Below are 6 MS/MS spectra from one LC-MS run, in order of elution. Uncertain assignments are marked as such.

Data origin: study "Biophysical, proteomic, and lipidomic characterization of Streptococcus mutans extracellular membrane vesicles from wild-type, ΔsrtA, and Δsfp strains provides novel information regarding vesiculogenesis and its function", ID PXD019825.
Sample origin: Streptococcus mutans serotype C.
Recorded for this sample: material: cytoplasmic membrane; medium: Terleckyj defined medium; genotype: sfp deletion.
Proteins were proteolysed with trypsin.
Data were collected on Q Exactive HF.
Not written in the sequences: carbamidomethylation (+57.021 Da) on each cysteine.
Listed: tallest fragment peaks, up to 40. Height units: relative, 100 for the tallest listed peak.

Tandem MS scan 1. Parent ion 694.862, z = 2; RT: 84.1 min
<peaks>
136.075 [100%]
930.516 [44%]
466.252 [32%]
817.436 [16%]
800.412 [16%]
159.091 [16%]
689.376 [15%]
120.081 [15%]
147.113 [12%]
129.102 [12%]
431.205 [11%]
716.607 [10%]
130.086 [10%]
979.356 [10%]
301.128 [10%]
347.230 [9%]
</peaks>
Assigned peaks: 129.102 y1-18, 130.086 y1-17, 147.113 y1, 159.091 W immonium, 301.128 int(GGW), 347.230 y3, 689.376 y6, 800.412 y7-17, 817.436 y7, 930.516 y8
Potential peptides:
  ASGGWLQNLN(deam)SLK: 60%
  ASGGWLQN(deam)LNSLK: 30%
The fragments leave the site open.

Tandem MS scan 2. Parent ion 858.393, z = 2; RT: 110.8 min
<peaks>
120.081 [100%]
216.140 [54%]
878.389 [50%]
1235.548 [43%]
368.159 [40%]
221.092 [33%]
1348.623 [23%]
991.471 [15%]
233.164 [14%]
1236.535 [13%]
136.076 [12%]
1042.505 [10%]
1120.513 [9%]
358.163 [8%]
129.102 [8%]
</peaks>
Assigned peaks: 120.081 F immonium, 129.102 y1-18, 136.076 Y immonium, 221.092 b2, 368.159 b3, 878.389 y7, 991.471 y8, 1120.513 y9, 1235.548 y10, 1348.623 y11
Potential peptides:
  YGFIDEIMENN(deam)ELK: 45%
  YGFIDEIMEN(deam)NELK: 40%
  something unlisted: 15%
The fragments leave the site open.

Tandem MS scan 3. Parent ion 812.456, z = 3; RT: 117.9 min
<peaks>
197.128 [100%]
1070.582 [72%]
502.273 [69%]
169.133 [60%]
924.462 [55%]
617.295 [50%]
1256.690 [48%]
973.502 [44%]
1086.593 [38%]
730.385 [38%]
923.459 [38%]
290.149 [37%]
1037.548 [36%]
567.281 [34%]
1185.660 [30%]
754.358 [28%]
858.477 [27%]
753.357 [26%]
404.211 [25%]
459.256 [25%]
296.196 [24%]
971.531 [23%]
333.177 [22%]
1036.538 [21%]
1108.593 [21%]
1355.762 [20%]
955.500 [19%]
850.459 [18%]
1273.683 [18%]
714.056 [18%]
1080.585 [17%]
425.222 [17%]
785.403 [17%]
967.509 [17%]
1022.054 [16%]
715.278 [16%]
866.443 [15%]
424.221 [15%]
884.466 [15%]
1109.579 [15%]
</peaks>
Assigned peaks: 858.477 y7, 1086.593 b19(2+), 1355.762 y11
Potential peptides:
  LHLGHYVGSLKNRVLLQNENK as its M+3 isotope: 30%
  something unlisted: 70%

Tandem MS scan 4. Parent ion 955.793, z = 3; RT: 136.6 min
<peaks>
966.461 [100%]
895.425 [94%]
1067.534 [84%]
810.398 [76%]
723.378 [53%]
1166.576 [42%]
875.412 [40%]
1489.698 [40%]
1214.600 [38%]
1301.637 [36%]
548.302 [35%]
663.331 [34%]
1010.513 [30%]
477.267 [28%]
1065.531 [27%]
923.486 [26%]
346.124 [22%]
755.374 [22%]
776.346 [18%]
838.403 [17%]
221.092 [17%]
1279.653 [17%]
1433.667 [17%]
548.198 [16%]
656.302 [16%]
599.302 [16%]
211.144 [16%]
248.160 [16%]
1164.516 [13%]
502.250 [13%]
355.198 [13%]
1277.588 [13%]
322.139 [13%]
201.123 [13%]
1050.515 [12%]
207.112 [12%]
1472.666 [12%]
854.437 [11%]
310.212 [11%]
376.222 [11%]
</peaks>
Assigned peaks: 201.123 int(SL), 211.144 int(PI), 221.092 b2, 248.160 y2, 310.212 int(PIV), 322.139 b3, 346.124 int(TED), 376.222 y3, 477.267 y4, 548.198 b5-18, 548.302 y5, 599.302 int(PIVSSD), 663.331 y6, 776.346 b7, 810.398 y7, 875.412 b8, 923.486 y8, 1010.513 y9, 1050.515 y10-17, 1067.534 y10, 1164.516 b11, 1214.600 y11, 1277.588 b12, 1301.637 y12, 1433.667 b14, 1472.666 y14-17, 1489.698 y14
Potential peptides:
  GYTEDPIVSSDIVGMSFGSLFDATQTK: 99%

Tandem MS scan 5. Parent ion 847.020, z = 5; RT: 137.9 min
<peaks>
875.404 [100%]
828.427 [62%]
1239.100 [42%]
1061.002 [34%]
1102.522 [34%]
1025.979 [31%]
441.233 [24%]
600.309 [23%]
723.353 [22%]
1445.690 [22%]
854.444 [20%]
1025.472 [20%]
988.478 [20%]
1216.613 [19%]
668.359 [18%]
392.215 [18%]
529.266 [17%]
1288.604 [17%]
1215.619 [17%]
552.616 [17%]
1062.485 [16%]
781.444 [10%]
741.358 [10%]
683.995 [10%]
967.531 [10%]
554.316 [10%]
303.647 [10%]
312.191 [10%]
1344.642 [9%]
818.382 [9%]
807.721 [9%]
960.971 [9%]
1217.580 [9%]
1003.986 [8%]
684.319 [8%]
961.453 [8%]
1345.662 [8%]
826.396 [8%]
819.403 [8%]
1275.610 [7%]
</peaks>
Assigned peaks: 312.191 int(PIT), 392.215 y4, 441.233 int(PITE), 529.266 y5, 552.616 y16(3+), 554.316 int(PITEL), 600.309 y6, 668.359 int(PITELN), 723.353 y14(2+), 741.358 b7, 818.382 y8, 819.403 y16-18(2+), 828.427 y16(2+), 854.444 b8, 875.404 y9, 960.971 b17(2+), 967.531 b9, 988.478 y10, 1025.472 b18(2+), 1025.979 b18(2+)+i, 1061.002 b19(2+), 1102.522 y11, 1215.619 y12, 1216.613 y12+i, 1239.100 b23(2+), 1288.604 b24(2+), 1344.642 y13, 1445.690 y14
Potential peptides:
  FGNTHALILFETPQEALEAIEGGVPITELNIGSMAHSTGK + a calcium ion in place of two protons (+37.947 Da) (site open): 40%
  something unlisted: 60%

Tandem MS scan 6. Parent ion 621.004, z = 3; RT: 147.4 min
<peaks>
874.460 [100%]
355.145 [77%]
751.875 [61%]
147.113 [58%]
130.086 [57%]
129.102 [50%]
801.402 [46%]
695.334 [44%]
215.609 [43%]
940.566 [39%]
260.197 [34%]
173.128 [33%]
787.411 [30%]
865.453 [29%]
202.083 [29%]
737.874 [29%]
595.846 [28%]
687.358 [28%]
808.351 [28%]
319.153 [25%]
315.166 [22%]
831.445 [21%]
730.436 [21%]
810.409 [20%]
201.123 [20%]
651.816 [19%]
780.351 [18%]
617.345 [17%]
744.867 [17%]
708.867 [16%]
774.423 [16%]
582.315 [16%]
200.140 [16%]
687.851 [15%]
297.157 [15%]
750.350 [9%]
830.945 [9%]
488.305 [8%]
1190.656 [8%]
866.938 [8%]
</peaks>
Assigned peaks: no ion series assigned
Potential peptides: unidentified